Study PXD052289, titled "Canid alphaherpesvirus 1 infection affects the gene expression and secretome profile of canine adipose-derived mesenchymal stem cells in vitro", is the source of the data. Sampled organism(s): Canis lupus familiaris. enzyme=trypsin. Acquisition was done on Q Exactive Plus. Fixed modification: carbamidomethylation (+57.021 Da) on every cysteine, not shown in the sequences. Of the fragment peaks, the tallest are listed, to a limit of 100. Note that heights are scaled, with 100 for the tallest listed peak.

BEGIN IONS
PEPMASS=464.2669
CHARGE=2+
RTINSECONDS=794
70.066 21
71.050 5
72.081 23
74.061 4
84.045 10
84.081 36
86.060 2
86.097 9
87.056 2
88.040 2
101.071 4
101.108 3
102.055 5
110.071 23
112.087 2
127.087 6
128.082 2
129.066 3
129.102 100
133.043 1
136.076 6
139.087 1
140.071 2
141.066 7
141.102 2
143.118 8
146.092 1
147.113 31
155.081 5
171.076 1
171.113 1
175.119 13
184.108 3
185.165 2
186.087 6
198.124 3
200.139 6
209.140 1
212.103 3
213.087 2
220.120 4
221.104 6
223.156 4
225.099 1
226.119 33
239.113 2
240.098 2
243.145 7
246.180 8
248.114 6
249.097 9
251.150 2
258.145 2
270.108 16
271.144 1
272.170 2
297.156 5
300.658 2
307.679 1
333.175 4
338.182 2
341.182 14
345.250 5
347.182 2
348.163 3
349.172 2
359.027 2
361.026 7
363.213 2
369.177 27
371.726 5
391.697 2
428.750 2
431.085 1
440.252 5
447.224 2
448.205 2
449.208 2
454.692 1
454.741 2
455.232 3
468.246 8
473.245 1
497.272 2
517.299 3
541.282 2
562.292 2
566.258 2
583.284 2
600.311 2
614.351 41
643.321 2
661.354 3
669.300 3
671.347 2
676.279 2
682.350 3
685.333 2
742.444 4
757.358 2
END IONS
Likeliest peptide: ANKPGDVVK 0.99
Modifications: none | Molecular formula: C40H70N12O13 | Calculated monoisotopic mass: 926.5185 Da | Share of listed intensity explained: 59% | Backbone bonds with an ion: 7 of 8 | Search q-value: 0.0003 | Measured neutral mass: 926.519 Da
Assigned peaks: 129.102 is y1-H2O | 614.351 is y6 | 84.081 is immonium K-NH3 | 226.119 is b5-NH3++ | 147.113 is y1 | 369.177 is int. PGDV | 72.081 is immonium V | 70.066 is immonium P | 270.108 is int. PGD | 468.246 is int. PGDVV | 246.180 is y2 | 186.087 is b2 | 297.156 is b3-NH3 | 345.250 is y3 | 371.726 is y7++ | 742.444 is y7 | 517.299 is y5 | 682.350 is b7 | 101.108 is immonium K | 363.213 is y7-NH3++ | 566.258 is b6-NH3 | 583.284 is b6 | 87.056 is immonium N | 428.750 is y8++ | 88.040 is immonium D | 307.679 is y6++